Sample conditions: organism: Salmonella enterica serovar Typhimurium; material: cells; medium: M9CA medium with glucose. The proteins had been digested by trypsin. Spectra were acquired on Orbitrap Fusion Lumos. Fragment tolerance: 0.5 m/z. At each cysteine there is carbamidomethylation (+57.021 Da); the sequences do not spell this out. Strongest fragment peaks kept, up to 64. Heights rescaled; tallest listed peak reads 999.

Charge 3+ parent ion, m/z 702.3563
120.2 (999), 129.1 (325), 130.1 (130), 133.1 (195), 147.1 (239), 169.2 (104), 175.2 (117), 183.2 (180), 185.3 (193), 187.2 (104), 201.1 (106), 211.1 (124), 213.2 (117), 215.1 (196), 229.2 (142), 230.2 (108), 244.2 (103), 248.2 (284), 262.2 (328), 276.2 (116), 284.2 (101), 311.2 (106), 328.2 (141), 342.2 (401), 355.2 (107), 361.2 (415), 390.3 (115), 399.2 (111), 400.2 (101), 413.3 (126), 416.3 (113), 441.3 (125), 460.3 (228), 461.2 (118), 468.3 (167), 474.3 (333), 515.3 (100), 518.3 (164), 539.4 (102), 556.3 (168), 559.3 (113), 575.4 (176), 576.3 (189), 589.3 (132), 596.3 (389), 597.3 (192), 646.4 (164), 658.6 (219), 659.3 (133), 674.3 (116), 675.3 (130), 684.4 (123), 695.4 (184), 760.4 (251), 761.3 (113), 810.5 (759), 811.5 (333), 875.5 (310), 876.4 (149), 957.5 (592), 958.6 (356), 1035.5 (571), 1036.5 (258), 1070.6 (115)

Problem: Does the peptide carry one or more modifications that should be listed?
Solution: None to report.

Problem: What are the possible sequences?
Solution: KPDAALVDFLCDNADVITK
Certainty: high

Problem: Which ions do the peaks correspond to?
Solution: immonium F at 120.2 | y1-H2O+ at 129.1 | y1+ at 147.1 | y2+ at 248.2 | y3+ at 361.2 | y4+ at 460.3 | y9++ at 518.3 | y5+ at 575.4 | b6+ at 596.3 | b6+ iso1 at 597.3 | y6+ at 646.4 | b7+ at 695.4 | y7+ at 760.4 | y7+ iso1 at 761.3 | b8+ at 810.5 | b8+ iso1 at 811.5 | y8+ at 875.5 | y8+ iso1 at 876.4 | b9+ at 957.5 | b9+ iso1 at 958.6 | y9+ at 1035.5 | y9+ iso1 at 1036.5 | b10+ at 1070.6

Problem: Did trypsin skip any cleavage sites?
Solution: Zero.

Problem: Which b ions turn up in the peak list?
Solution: b6, b7, b8, b9 and b10.